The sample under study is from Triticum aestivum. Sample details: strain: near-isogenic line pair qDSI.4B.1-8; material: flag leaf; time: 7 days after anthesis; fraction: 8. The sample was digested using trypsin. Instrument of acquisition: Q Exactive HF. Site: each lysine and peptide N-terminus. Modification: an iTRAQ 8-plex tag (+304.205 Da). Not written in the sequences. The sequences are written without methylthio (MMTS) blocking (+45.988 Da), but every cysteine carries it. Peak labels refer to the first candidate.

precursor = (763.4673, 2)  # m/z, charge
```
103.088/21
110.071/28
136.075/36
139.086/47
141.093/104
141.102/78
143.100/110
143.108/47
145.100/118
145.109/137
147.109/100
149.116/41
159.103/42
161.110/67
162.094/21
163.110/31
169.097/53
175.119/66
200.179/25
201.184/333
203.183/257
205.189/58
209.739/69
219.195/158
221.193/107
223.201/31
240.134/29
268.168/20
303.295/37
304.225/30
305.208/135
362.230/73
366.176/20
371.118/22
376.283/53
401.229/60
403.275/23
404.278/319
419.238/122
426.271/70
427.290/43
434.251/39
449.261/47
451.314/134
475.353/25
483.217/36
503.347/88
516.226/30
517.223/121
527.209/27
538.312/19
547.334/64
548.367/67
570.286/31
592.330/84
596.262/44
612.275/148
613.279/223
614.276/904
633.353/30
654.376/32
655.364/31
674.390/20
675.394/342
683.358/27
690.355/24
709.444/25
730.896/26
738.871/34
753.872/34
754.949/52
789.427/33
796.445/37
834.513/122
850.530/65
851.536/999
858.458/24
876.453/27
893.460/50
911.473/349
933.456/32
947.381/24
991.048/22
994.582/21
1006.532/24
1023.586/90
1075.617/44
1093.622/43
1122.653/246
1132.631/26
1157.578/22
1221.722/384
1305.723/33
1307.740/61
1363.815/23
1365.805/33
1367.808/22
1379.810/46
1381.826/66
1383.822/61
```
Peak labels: 451.314 [y1 +K], 851.536 [y4 +PFR], 426.271 [y4 2+], 1023.586 [y6 +GD], 1122.653 [y7 +V], 404.278 [b1 +V], 503.347 [b2 +V], 675.394 [b4 +GD], 1075.617 [b7 +PFR], 538.312 [b7 2+], 834.513 [y4-NH3], 376.283 [a1], 475.353 [a2], 754.949 [parent-NH3 2+], 401.229 [internal PFR], 305.208 [cleaved tag]
Top hit: VVGDPFRK, probability 80% / other, probability 20%
Observed mass: 1524.920 Da